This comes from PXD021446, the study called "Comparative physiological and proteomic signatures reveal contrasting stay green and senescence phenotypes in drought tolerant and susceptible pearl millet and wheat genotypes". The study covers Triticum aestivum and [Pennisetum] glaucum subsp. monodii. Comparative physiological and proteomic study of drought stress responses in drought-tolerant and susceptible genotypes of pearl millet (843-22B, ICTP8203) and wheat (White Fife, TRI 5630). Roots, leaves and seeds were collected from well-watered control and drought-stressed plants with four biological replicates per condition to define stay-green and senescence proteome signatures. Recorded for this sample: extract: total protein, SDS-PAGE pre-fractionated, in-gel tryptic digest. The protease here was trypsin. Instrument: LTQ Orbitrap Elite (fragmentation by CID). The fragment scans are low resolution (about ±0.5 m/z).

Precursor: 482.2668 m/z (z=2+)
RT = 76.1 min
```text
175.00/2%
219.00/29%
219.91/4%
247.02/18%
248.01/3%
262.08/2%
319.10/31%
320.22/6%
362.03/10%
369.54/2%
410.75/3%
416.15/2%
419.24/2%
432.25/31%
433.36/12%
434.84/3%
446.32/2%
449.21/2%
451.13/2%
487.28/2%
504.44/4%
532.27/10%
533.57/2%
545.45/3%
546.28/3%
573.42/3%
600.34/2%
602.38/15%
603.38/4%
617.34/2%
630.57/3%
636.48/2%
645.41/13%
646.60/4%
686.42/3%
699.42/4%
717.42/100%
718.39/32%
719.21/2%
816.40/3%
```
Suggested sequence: FVDGLLGSR
Confidence: firm, 99%
Close rivals: -
Modified residues: none; Molecular formula: C43H70N12O13; Theoretical neutral mass: 962.5185 Da; Error: +0.5 ppm; Backbone bonds with an ion: 8 of 8
Annotation: y1 = 175.00; a2 = 219.00; b2 = 247.02; y2 = 262.08; y3 = 319.10; b3 = 362.03; b4 = 419.24; y4 = 432.25; y4 iso1 = 433.36; b5 = 532.27; y5 = 545.45; y6 = 602.38; y6 iso1 = 603.38; b6 = 645.41; b6 iso1 = 646.60; y7-H2O = 699.42; y7 = 717.42; y7 iso1 = 718.39; y8 = 816.40